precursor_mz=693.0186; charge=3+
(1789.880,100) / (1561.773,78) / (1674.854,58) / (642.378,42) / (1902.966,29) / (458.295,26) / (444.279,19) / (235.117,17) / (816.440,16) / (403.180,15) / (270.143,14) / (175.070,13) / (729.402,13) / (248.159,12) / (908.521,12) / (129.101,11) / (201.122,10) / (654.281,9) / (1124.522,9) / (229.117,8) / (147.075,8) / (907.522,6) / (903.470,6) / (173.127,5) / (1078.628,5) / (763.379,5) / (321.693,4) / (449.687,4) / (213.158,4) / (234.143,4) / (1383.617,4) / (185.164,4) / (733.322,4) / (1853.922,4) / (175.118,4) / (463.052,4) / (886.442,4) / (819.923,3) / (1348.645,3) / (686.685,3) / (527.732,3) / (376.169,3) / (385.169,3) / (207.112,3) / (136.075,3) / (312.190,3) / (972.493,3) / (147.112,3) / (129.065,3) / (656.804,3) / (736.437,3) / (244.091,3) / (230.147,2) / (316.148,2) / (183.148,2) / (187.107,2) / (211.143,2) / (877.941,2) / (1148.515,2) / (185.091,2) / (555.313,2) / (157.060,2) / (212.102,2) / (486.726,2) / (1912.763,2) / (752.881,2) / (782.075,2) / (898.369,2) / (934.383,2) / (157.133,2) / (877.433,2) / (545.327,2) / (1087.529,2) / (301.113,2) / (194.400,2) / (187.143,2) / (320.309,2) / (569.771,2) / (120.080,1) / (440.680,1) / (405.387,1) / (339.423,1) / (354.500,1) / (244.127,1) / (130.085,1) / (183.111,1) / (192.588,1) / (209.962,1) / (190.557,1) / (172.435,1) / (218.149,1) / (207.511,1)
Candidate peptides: {"SSLDLGRPSSSSSSSPSPLTK": "near certain"}
Mods: none; Molecular formula: C85H145N25O35; Theoretical neutral mass: 2076.0335 Da; Intensity explained: 70%; Bond coverage: 13 of 20; Order not fixed by the main ion series: R7-S11, P18-L19
Annotated peaks:
| m/z | ion |
|---|---|
| 1789.880 | y18 |
| 1561.773 | y16 |
| 1674.854 | y17 |
| 642.378 | y6 |
| 1902.966 | y19 |
| 458.295 | y4 |
| 816.440 | y8 |
| 403.180 | b4 |
| 270.143 | b3-H2O |
| 175.070 | b2 |
| 248.159 | y2 |
| 129.101 | y1-H2O |
| 201.122 | int SL |
| 229.117 | int LD |
| 147.075 | a2 |
| 903.470 | y9 |
| 173.127 | int SL-CO |
| 321.693 | y6^2+ |
| 886.442 | y9-NH3 |
| 385.169 | b4-H2O |
| 312.190 | int PLT |
| 972.493 | y10-H2O |
| 147.112 | y1 |
| 230.147 | y2-H2O |
| 316.148 | int SLD |
| 183.148 | int PL-CO |
| 211.143 | int PL |
| 185.091 | int PS |
| 157.060 | b2-H2O |
| 752.881 | y15^2+ |
| 545.327 | y5 |
| 1087.529 | b11 |
| 130.085 | y1-NH3 |
| 183.111 | int SL-H2O |

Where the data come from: The sample comes from Arabidopsis thaliana. Recorded for this sample: strain: Col-0; extract: anti-YFP co-immunoprecipitate. Proteins were cut into peptides with trypsin. The data come from Q Exactive. Processing: isotope clusters collapsed and converted to charge 1; other peaks left as measured.